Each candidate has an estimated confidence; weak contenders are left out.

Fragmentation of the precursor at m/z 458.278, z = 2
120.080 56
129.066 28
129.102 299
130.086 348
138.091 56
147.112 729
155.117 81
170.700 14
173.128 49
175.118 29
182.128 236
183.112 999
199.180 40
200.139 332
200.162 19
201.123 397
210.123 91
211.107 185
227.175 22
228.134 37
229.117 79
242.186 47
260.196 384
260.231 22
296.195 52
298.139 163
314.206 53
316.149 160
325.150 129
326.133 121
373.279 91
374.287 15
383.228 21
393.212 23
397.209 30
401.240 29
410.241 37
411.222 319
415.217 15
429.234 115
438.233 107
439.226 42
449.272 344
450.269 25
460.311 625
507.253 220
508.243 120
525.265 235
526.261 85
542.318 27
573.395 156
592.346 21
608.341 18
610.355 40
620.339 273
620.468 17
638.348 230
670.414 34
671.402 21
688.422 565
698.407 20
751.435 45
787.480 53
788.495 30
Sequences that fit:
* QVDISLIK | 0.99
Calculated mass: 914.5437 Da
Bond coverage: 6 of 7
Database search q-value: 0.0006
Observed mass: 914.541 Da
Ion assignments:
mz,ion
183.112,internal IS-H2O
147.112,y1
460.311,y4
688.422,y6
201.123,internal IS
260.196,y2
130.086,y1-NH3
449.272,precursor-H2O^2
200.139,a2
129.102,y1-H2O
525.265,b5-H2O
638.348,b6-H2O
211.107,b2-NH3
298.139,internal DIS-H2O
316.149,internal DIS
573.395,y5
325.150,b3-H2O
326.133,b3-NH3
429.234,internal DISL
438.233,b4-H2O
373.279,y3
210.123,b2-H2O
229.117,internal DI
314.206,internal ISL
296.195,internal ISL-H2O
173.128,internal IS-CO
242.186,y2-H2O
751.435,b7-H2O
199.180,internal LI-CO
228.134,b2
670.414,y6-H2O
227.175,internal LI
671.402,y6-NH3
415.217,internal VDIS

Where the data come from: The digestion used trypsin. Acquisition details: instrument Orbitrap Exploris 480, fragmentation HCD.